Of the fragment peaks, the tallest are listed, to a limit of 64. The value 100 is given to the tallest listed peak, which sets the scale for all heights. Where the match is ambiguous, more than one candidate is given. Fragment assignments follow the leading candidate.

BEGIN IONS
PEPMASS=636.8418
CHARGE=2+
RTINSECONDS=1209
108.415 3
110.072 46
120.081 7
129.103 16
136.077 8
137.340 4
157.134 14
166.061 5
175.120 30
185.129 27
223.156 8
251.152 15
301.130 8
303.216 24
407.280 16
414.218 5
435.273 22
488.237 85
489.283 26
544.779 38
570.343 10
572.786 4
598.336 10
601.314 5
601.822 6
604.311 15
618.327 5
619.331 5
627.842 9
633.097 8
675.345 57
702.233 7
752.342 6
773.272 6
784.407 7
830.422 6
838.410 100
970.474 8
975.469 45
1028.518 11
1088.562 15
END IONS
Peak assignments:
| m/z | ion |
|---|---|
| 175.120 | y1 |
| 303.216 | y2 |
| 489.283 | y4 |
| 604.311 | y5 |
| 675.345 | y6 |
| 838.410 | y7 |
| 975.469 | y8 |
| 488.237 | y8++ |
| 1088.562 | y9 |
| 544.779 | y9++ |
| 601.314 | y10++ |
| 185.129 | b2 |
| 435.273 | b4 |
| 598.336 | b5 |
| 784.407 | b7 |
| 970.474 | b9 |
| 157.134 | a2 |
| 407.280 | a4 |
| 570.343 | a5 |
| 627.842 | parent-H2O++ |
| 223.156 | int LH-CO |
| 251.152 | int LH |
| 301.130 | int HY |
| 414.218 | int LHY |
| 110.072 | H immonium |
| 136.077 | Y immonium |
Ranking:
* ALLHYADGEKR, 99%
Modifications: none; Formula: C56H89N17O17; Error: +5.3 ppm; Matched intensity: 87%; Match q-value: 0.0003; Neutral mass: 1271.669 Da; Cleavage: one end was not made by the enzyme; Stretches of unproven order: G8-E9

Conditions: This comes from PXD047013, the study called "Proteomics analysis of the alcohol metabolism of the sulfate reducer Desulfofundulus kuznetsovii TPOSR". organism=Desulfofundulus sp. TPOSR. Sample details: strain: TPOSR (DSM 110707); genome: GCF_011393055.1; material: cells; treatment: lactate (20 mM) as electron donor; time: mid-exponential phase. Digestion: trypsin. The fragmentation method was HCD, and the measurements were made on Orbitrap Exploris 480.